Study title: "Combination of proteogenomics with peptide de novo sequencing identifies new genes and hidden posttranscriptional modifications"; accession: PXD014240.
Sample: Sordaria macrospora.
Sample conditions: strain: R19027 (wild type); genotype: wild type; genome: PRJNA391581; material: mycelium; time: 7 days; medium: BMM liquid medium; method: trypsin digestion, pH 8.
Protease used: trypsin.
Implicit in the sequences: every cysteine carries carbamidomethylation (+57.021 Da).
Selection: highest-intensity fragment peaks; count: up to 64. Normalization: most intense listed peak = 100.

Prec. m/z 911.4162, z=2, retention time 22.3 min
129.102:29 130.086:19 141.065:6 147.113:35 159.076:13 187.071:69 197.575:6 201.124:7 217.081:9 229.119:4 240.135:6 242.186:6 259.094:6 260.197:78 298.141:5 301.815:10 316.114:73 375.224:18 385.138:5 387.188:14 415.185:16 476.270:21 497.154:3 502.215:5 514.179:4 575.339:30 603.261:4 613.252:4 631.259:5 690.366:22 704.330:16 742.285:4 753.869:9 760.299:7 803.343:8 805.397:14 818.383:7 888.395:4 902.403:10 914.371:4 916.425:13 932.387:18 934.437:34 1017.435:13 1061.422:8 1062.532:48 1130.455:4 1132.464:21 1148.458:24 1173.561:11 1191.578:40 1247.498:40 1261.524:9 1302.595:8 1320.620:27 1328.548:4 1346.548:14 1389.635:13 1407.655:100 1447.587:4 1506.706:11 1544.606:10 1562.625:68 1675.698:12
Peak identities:
147.113  y1 +K
260.197  y2 +L
375.224  y3 +D
476.270  y4 +T
575.339  y5 +V
690.366  y6 +D
805.397  y7 +D
934.437  y8 +E
1062.532  y9 +K
1191.578  y10 +E
1320.620  y11 +E
1407.655  y12 +S
704.330  y12(2+)
1506.706  y13 +V
753.869  y13(2+)
818.383  y14(2+) +E
187.071  b2 +GE
316.114  b3 +E
415.185  b4 +V
502.215  b5 +S
631.259  b6 +E
760.299  b7 +E
888.395  b8 +K
1017.435  b9 +E
1132.464  b10 +D
1247.498  b11 +D
1346.548  b12 +V
1447.587  b13 +T
1562.625  b14 +D
1675.698  b15 +L
129.102  y1-18
130.086  y1-17
242.186  y2-18
916.425  y8-18
1173.561  y10-18
1302.595  y11-18
1389.635  y12-18
613.252  b6-18
742.285  b7-18
1328.548  b12-18
1544.606  b14-18
159.076  a2
387.188  a4
603.261  a6
902.403  p-18(2+)
201.124  int VT
217.081  int SE
229.119  int EV
259.094  int EE
Rank 1: GEEVSEEKEDDVTDLK
Conf.: 99%
Calculated mass: 1820.8163 Da | Matched intensity: 90% | Backbone bonds with an ion: 14 of 15 | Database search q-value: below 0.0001 | Protein: PCI domain-containing protein (SMACR_04308, A0A8S9A2G9) | Species: Sordaria macrospora